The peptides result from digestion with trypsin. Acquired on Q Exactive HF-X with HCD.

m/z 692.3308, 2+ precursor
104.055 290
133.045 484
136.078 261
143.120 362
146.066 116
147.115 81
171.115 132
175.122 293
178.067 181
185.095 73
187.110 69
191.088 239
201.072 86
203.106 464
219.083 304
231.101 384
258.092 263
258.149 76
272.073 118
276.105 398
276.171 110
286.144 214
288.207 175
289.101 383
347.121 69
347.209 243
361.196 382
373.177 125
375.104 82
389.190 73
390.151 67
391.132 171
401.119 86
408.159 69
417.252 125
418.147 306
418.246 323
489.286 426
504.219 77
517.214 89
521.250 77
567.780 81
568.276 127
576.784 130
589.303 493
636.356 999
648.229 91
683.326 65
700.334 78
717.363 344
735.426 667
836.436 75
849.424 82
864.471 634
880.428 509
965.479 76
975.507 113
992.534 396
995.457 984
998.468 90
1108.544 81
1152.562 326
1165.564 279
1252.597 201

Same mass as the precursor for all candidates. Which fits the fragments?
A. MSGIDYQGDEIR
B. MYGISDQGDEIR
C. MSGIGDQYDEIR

The answer is A.

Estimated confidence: fairly high
Fragment matches:
y1+: 175.122
y2+: 288.207
y3+: 417.252
y5+: 589.303
y6+: 717.363
y7+: 880.428
y8+: 995.457
y9+: 1108.544
y10+: 1165.564
y11+: 1252.597
b2+: 219.083
b3+: 276.105
b4+: 389.190
b5+: 504.219
y6-NH3+: 700.334
b2-H2O+: 201.072
b3-H2O+: 258.092
a2+: 191.088
a4+: 361.196
internal SGI: 258.149
internal GID: 286.144
internal SGID: 373.177
immonium M: 104.055
immonium Y: 136.078